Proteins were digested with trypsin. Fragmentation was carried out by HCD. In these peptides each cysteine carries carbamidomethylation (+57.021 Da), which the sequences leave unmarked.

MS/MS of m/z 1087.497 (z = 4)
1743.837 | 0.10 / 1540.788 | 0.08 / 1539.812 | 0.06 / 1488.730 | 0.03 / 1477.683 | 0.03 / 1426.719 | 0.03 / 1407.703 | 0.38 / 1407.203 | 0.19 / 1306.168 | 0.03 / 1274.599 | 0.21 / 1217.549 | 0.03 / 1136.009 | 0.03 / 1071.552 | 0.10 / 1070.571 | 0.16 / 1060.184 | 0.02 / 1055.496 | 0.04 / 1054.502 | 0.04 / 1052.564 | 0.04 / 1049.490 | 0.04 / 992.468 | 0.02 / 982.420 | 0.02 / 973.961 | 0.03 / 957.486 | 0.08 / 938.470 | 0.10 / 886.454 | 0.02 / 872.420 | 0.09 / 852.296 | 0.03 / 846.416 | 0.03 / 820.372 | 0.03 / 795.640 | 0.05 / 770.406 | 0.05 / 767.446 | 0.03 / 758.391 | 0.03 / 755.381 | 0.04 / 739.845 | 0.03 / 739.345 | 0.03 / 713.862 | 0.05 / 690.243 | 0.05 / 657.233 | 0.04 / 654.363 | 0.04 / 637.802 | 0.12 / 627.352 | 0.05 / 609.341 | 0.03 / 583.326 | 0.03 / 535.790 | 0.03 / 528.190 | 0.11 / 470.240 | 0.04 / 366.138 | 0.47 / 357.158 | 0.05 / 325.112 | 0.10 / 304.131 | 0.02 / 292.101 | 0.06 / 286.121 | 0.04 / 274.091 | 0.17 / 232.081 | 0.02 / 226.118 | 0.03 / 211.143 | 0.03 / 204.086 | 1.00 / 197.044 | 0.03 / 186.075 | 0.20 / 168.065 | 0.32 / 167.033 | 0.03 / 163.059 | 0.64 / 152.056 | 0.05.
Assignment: MATPLLMQALPMGALPQGPMQNATK, glycosylated (about 1737 Da of glycan, composition uncertain)
Estimated confidence: 90%
Measured neutral mass: 4345.959 Da
What each peak is: HexNAc-2H2O 168.065; HexNAc-H2O 186.075; HexNAc 204.086; internal PL 211.143; internal PQ 226.118; b3-18 286.121; b3 304.131; internal PMQ 357.158; HexHexNAc 366.138; internal PMGAL 470.240; Hex2HexNAc 528.190; internal PLLMQ 583.326; b6-18 609.341; b6 627.352; internal PLLMQA 654.363; b7 758.391; y8 846.416; b8 886.454; Y1^3 938.470; b9 957.486; b10-18 1052.564; y10-17 1054.502; y10-17 M+1 1055.496; Y3^3 1060.184; b10 1070.571; Y1^2 1407.203; Y1^2 M+1 1407.703; b14 1426.719; b15 1539.812